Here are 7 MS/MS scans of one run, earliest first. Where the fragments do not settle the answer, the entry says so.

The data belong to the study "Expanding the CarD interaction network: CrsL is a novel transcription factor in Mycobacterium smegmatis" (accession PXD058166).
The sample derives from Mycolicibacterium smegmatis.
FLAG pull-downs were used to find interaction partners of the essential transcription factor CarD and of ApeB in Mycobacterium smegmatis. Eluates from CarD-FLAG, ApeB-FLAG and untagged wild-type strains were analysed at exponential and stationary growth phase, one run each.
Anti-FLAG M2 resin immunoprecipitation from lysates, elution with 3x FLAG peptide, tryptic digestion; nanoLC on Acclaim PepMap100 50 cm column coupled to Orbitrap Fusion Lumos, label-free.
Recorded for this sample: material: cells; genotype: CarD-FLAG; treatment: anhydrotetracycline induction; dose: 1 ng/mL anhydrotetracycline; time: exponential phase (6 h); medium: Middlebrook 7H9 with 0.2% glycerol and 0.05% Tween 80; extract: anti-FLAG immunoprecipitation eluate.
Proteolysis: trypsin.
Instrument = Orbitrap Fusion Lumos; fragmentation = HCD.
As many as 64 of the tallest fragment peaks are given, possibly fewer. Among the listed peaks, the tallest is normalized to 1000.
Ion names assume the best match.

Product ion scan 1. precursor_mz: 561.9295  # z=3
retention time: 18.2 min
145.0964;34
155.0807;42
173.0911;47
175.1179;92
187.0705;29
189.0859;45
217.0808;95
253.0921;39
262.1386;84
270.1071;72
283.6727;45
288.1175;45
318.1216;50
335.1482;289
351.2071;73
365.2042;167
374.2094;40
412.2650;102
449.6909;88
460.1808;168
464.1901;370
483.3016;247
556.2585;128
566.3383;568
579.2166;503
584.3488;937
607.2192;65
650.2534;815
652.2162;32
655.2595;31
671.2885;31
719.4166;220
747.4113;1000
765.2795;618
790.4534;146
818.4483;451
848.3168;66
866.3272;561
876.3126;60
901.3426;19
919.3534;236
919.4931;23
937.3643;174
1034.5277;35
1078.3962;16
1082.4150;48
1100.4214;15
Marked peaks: 175.1179 is y1 +R, 335.1482 is y2 +C(cam), 464.1901 is y3 +E, 579.2166 is y4 +D, 650.2534 is y5 +A, 765.2795 is y6 +D, 866.3272 is y7 +T, 937.3643 is y8 +A, 1100.4214 is y9 +Y, 412.2650 is b3 +(cam)-RVV, 483.3016 is b4 +A, 584.3488 is b5 +T, 747.4113 is b6 +Y, 374.2094 is b6++, 818.4483 is b7 +A, 919.4931 is b8 +T, 1034.5277 is b9 +D, 318.1216 is y2-NH3, 848.3168 is y7-H2O, 919.3534 is y8-H2O, 460.1808 is y8-H2O++, 1082.4150 is y9-H2O, 566.3383 is b5-H2O, 283.6727 is b5-H2O++, 365.2042 is b6-H2O++, 719.4166 is a6, 790.4534 is a7, 145.0964 is int. AT-CO, 155.0807 is int. AT-H2O, 173.0911 is int. AT, 187.0705 is int. DA, 189.0859 is int. TD-CO, 217.0808 is int. TD, 270.1071 is int. ATD-H2O, 288.1175 is int. ATD
Candidate: (cam)-RVVATYATDADEC(cam)R [likely]
Measured neutral mass: 1682.767 Da

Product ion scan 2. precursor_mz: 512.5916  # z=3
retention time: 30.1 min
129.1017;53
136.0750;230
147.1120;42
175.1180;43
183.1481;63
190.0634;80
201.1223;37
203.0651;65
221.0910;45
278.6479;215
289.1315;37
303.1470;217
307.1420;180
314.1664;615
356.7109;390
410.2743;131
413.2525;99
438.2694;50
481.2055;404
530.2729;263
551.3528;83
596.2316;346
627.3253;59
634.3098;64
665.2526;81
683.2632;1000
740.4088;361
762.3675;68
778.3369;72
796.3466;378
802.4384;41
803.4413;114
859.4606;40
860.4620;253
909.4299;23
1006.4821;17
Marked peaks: 147.1120 is y1 +K, 307.1420 is y2 +C(cam), 481.2055 is y4 +SS, 596.2316 is y5 +D, 683.2632 is y6 +S, 796.3466 is y7 +L, 909.4299 is y8 +I, 1006.4821 is y9 +P, 530.2729 is b4, 627.3253 is b5 +P, 314.1664 is b5++, 740.4088 is b6 +I, 129.1017 is y1-H2O, 289.1315 is y2-H2O, 665.2526 is y6-H2O, 778.3369 is y7-H2O, 190.0634 is a1, 303.1470 is a2, 201.1223 is int. LS, 203.0651 is int. SD, 410.2743 is int. LKAP
Candidate: (cam)-C(cam)LKAPILSDSSC(cam)K [likely]; else C(cam)LK(cam)APILSDSSC(cam)K [unlikely]
The site of the modification is ambiguous.
Measured neutral mass: 1534.753 Da

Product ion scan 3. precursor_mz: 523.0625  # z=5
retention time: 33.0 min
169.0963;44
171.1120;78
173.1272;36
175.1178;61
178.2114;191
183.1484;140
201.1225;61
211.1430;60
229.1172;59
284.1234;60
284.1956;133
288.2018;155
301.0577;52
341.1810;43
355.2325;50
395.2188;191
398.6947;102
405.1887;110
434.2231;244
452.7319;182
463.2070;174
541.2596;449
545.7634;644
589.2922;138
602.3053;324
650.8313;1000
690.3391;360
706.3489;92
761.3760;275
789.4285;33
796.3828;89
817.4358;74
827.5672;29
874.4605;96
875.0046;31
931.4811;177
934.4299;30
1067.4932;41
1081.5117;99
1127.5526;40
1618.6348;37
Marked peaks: 175.1178 is y1 +R, 789.4285 is y7, 395.2188 is y7++, 452.7319 is y8++ +D, 545.7634 is y10++ +AD, 602.3053 is y11++ +L, 650.8313 is y12++ +P, 434.2231 is y12+++, 169.0963 is b2 +PA, 341.1810 is b7++, 796.3828 is b8 +D, 398.6947 is b8++, 1081.5117 is b11 +LGD, 541.2596 is b11++, 706.3489 is y13-H2O++, 171.1120 is int. LG, 183.1484 is int. PL-CO, 201.1225 is int. DL-CO, 211.1430 is int. PL, 229.1172 is int. DL, 284.1234 is int. DPA
Candidate: PAKTDPADLGDVEPLADDTASQARR at M+2 [probable]
Molecular formula: C108H177N33O42; Calculated monoisotopic mass: 2608.2729 Da; From protein: Uncharacterized protein (MSMEI_5730, I7GFU6); Measured neutral mass: 2610.276 Da (M+2 peak)

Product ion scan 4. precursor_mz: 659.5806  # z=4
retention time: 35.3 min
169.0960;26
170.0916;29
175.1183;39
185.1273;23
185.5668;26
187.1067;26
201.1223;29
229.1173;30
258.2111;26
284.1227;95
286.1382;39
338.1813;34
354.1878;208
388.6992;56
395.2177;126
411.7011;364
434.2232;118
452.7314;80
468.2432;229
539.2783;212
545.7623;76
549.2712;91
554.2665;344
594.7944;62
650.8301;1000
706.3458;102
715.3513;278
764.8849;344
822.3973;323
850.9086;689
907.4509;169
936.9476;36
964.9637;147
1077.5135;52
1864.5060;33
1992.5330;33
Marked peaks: nothing assigned
Candidate: no confident match
Measured neutral mass: 2634.293 Da

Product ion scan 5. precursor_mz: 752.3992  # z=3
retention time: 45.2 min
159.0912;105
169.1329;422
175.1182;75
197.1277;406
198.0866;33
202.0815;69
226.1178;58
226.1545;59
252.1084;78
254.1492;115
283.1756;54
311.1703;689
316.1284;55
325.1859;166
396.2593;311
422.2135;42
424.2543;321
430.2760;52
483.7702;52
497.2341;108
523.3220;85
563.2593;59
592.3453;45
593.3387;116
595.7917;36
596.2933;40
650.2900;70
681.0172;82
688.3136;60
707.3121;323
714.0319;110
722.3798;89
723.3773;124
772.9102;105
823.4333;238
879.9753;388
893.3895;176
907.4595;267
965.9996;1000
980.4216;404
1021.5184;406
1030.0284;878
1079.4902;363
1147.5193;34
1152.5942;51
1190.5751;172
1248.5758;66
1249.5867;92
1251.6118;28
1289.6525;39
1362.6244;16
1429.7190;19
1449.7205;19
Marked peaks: 175.1182 is y1 +R, 430.2760 is y4 +VGV, 593.3387 is y5 +Y, 722.3798 is y6 +E, 907.4595 is y8 +NA, 1190.5751 is y11 +PAD, 595.7917 is y11++, 1289.6525 is y12 +V, 723.3773 is y13++ +R, 772.9102 is y14++ +V, 823.4333 is y15++ +T, 879.9753 is y16++ +L, 965.9996 is y18++ +GD, 1030.0284 is y19++ +Q, 197.1277 is b2 +(+26)-VA, 325.1859 is b3 +Q, 497.2341 is b5 +GD, 483.7702 is b9++, 1021.5184 is y19-NH3++, 169.1329 is a2, 596.2933 is y11++ isotope
Candidate: (+26)-VAQGDLTVRVPADNAEYVGVR [probable]
Calculated monoisotopic mass: 2254.1706 Da; From protein: RNA polymerase-binding transcription factor CarD (carD, A0R561); Measured neutral mass: 2254.176 Da

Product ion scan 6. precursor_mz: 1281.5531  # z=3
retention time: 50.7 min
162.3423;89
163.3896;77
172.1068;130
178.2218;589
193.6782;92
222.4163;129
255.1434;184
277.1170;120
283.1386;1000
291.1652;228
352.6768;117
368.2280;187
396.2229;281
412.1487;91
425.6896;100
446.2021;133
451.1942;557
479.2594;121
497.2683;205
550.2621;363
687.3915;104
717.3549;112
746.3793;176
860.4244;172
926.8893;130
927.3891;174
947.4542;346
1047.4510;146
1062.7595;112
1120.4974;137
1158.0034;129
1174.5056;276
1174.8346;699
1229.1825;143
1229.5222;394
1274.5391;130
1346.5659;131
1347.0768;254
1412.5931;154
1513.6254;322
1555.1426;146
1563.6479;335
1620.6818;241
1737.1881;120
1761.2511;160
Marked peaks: 291.1652 is y3 +SGK, 451.1942 is y4 +C(cam), 550.2621 is y5 +V, 746.3793 is y7 +PV, 860.4244 is y9 +GG, 947.4542 is y10 +S, 926.8893 is y19++, 1158.0034 is y23++, 1347.0768 is y26++ +FC(cam)A, 1412.5931 is y27++ +M, 1563.6479 is y30++ +TSN, 1761.2511 is y34++, 717.3549 is b7, 1174.5056 is b22++, 1120.4974 is y22-H2O++, 1555.1426 is y30-NH3++, 283.1386 is int. PGQ, 396.2229 is int. PGQI, 446.2021 is int. YPGQ, 497.2683 is int. PGQIT, 927.3891 is y19++ isotope
Candidate: SAYPGQITSNMFC(cam)AGYLEGGKDSC(cam)Q(deam)GDSGGPVVC(cam)SGK [possible]; else SAYPGQITSN(deam)MFC(cam)AGYLEGGKDSC(cam)QGDSGGPVVC(cam)SGK [unlikely]
The site of the modification is ambiguous.
Measured neutral mass: 3841.637 Da

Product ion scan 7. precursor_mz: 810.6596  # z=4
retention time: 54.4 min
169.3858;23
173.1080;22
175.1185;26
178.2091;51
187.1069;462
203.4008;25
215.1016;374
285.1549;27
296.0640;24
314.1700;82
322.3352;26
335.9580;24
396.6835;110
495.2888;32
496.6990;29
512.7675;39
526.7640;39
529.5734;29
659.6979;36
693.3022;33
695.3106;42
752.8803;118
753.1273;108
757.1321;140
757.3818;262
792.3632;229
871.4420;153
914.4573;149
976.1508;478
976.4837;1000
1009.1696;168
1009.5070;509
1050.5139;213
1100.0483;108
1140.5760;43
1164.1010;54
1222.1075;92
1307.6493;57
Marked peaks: 175.1185 is y1 +R, 695.3106 is y5, 792.3632 is y6 +P, 396.6835 is y6++, 693.3022 is y11++, 1050.5139 is y17++, 1100.0483 is y18++ +V, 1164.1010 is y19++ +K, 871.4420 is y22+++ +GLD, 914.4573 is y23+++ +E, 976.1508 is y25+++ +GQ, 1009.1696 is y26+++ +V, 757.1321 is y26++++, 215.1016 is b2 +DV, 314.1700 is b3 +V, 1140.5760 is b11, 187.1069 is a2, 285.1549 is int. VGQ, 757.3818 is y26++++ isotope, 976.4837 is y25+++ isotope, 1009.5070 is y26+++ isotope
Candidate: DVVGQEGLDKVFQVLRAPHTEEPTNW(diox)SR [unlikely]
Measured neutral mass: 3238.609 Da